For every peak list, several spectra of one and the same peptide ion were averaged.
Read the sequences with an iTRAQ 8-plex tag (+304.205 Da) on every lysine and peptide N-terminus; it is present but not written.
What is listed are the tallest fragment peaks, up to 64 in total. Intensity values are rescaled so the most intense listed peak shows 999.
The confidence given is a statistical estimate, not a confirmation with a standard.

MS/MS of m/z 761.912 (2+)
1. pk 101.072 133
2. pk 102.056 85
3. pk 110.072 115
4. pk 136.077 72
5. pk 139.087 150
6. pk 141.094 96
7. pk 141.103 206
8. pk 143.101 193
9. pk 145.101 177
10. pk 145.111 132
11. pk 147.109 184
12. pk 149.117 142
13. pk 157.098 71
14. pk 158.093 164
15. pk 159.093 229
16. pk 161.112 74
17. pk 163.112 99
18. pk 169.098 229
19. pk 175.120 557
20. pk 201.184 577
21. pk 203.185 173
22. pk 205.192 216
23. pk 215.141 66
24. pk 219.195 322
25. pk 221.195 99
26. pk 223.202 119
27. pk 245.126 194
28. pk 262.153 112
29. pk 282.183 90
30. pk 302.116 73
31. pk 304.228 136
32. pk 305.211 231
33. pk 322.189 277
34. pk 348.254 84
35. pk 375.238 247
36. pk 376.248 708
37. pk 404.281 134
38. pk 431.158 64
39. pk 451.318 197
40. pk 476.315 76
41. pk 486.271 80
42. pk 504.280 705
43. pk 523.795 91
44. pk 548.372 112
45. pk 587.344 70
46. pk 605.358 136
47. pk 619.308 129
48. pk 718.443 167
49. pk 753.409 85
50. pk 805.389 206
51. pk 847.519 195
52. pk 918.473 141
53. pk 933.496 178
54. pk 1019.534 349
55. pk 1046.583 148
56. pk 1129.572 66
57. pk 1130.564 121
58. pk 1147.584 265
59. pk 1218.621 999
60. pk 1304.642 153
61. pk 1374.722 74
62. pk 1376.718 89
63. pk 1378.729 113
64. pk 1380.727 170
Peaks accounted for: 175.120 -> y1 +R, 262.153 -> y2 +S, 375.238 -> y3 +L, 504.280 -> y4 +E, 619.308 -> y5 +D, 805.389 -> y6 +W, 918.473 -> y7 +L, 1147.584 -> y9 +QT, 376.248 -> b1 +A, 605.358 -> b3 +QT, 718.443 -> b4 +L, 158.093 -> y1-NH3, 245.126 -> y2-NH3, 486.271 -> y4-H2O, 1129.572 -> y9-H2O, 587.344 -> b3-H2O, 348.254 -> a1, 476.315 -> a2, 753.409 -> precursor-NH3^2+, 215.141 -> int. TL, 302.116 -> int. WD, 431.158 -> int. WDE, 101.072 -> Imm-Q, 102.056 -> Imm-E, 159.093 -> Imm-W, 305.211 -> cleaved tag
Call: AQTLWDELSR (confidence 99%)
Chemical formula: C60[13C]7H107N18[15N]O21
Theoretical neutral mass: 1521.8094 Da
Cleavages seen: 8 of 9
Source protein: N-methyl-L-tryptophan oxidase (solA, P40874)
Location: 67-76
Organism: Escherichia coli
Residues whose order the peaks leave open: Q2-T3

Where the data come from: The biological source of the sample is Escherichia coli. Peptide fragmentation: HCD.